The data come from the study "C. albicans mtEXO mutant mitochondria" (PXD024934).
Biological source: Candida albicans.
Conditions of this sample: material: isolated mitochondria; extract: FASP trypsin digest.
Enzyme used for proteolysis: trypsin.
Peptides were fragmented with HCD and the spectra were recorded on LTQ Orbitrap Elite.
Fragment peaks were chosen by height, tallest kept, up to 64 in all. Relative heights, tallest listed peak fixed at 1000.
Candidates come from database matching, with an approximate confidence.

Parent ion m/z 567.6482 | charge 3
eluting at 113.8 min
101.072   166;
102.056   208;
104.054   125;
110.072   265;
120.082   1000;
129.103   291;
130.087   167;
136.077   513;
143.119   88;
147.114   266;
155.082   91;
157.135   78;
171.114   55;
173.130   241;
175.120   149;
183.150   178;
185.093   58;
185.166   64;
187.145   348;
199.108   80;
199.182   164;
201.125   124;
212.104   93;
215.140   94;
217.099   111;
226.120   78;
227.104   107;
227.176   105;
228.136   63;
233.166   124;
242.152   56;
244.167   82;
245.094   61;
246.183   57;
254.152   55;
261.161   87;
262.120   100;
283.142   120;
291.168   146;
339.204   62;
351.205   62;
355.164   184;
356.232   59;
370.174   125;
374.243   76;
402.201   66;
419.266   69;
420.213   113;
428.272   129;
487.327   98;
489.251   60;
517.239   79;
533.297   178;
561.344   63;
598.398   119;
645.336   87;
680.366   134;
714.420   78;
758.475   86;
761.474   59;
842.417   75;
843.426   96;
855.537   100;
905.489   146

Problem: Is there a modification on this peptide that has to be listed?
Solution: No, none.

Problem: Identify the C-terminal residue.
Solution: Lysine [K].

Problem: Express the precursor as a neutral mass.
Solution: (m/z − 1.00728) × 3 = 1699.923 Da.

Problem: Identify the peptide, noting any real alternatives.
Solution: SPNAFLSEPGTLIQVK
Probability correct: 99%
Competing matches: n/a

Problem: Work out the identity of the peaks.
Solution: immonium Q 101.072, immonium E 102.056, immonium F 120.082, y1-H2O+ 129.103, y1-NH3+ 130.087, y1+ 147.114, b2+ 185.093, y4++ 244.167, y2+ 246.183, internal-PNA 283.142, y3-H2O+ 356.232, b4+ 370.174, y3+ 374.243, y8-H2O++ 419.266, y8++ 428.272, y4+ 487.327, a5+ 489.251, b5+ 517.239, y7+ 758.475, y8+ 855.537
Likely interfering peptide: FNPEQMNYFLEGSK [z=3] - b2+ 262.120, y3+ 291.168, y4+ 420.213, y5+ 533.297, y6+ 680.366, y7+ 843.426